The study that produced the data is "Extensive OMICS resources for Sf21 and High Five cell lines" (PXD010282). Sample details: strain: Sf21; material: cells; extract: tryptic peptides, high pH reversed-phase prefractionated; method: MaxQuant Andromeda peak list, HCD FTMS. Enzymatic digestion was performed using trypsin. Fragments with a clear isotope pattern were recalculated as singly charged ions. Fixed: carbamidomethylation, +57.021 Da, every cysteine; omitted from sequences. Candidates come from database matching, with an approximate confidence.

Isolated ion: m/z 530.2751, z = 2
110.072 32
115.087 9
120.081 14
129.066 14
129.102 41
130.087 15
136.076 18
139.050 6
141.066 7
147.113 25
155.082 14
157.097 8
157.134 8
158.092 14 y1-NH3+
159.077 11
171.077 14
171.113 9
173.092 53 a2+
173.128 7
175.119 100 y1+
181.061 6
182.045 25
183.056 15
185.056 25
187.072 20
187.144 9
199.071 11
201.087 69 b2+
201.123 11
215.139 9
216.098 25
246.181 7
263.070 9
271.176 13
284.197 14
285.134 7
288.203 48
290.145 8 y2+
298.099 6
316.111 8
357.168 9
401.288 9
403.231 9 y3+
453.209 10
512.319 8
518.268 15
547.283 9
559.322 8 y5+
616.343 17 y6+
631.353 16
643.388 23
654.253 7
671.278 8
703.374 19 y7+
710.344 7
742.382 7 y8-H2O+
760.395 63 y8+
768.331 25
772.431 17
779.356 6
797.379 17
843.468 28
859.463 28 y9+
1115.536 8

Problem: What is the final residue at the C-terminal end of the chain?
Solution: R (arginine).

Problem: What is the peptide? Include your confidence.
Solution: {"AEVGSGGVLDR": "99%"}

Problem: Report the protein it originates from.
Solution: non-specific serine/threonine protein kinase (LOC118262202, A0A9R0CU19, Spodoptera frugiperda), residues 230 to 240 (not unique: other genes encoding it, 1).